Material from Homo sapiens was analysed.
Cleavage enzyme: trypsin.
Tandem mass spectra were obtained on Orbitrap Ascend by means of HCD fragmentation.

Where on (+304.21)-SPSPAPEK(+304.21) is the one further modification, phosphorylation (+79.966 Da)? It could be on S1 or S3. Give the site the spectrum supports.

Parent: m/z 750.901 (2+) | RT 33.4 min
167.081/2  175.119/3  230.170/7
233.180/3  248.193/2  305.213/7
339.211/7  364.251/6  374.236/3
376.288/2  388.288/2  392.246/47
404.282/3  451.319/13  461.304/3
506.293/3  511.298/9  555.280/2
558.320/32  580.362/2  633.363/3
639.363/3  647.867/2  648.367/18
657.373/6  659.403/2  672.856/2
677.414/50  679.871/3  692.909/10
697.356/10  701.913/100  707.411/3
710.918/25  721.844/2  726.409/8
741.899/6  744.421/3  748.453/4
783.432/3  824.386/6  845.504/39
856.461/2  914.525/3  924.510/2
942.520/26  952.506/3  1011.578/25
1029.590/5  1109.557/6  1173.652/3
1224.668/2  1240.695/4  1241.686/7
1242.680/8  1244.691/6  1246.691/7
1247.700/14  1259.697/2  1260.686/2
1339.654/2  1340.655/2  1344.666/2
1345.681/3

b1 at 392.246, y7^2+ at 555.280 and y7 at 1109.557: consistent with S3, not with S1. The site is S3, that is, (+304.21)-SPS(+79.97)PAPEK(+304.21).

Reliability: secure, 99%
Fragment annotation: tag ion 305.213 | a1 364.251 | b1 392.246 | y1 451.319 | a2 461.304 | y7-98^2+ 506.293 | y7^2+ 555.280 | b3-98 558.320 | y2 580.362 | y3-18 659.403 | y3 677.414 | prec-98^2+ 701.913 | b5-98 726.409 | prec-18^2+ 741.899 | y4 748.453 | b5 824.386 | y5 845.504 | y6-98 914.525 | b7-98 952.506 | y7-98 1011.578 | y7 1109.557